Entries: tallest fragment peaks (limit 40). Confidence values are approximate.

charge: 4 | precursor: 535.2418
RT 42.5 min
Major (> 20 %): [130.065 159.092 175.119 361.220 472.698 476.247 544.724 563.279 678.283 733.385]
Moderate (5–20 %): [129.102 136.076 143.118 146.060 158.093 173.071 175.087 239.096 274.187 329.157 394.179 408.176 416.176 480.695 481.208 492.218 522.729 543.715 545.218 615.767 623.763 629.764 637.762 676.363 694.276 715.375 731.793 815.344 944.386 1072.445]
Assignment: RGDYADHQ(+0.98)QWM(+15.99)GLSDSVR - 0.75 or RGDYADHQ(+0.98)QW(+15.99)MGLSDSVR - 0.25
Too few site-determining ions to place the modification firmly.
Source protein: Gamma-crystallin D (CRYGD, P07320) | Residues: 60-77 | Neutral mass: 2136.938 Da
Peaks accounted for for the first candidate:
563.279 → y5
361.220 → y3
733.385 → y7
476.247 → y4
175.119 → y1
678.283 → b6
472.698 → b8^2+
159.092 → Imm-W
731.793 → b12^2+
329.157 → b3
408.176 → b7^2+
676.363 → y6
136.076 → Imm-Y
944.386 → b8
694.276 → b11-H2O^2+
629.764 → b10^2+
715.375 → y7-H2O
815.344 → b7
492.218 → b4
1072.445 → b9
158.093 → y1-NH3
274.187 → y2

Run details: The sample was prepared from Homo sapiens. Recorded for this sample: material: lens fiber cells; extract: urea-soluble fraction; lens region: inner nucleus. Enzyme used for proteolysis: trypsin. The mass spectrometer used was Q Exactive, with HCD as the fragmentation method.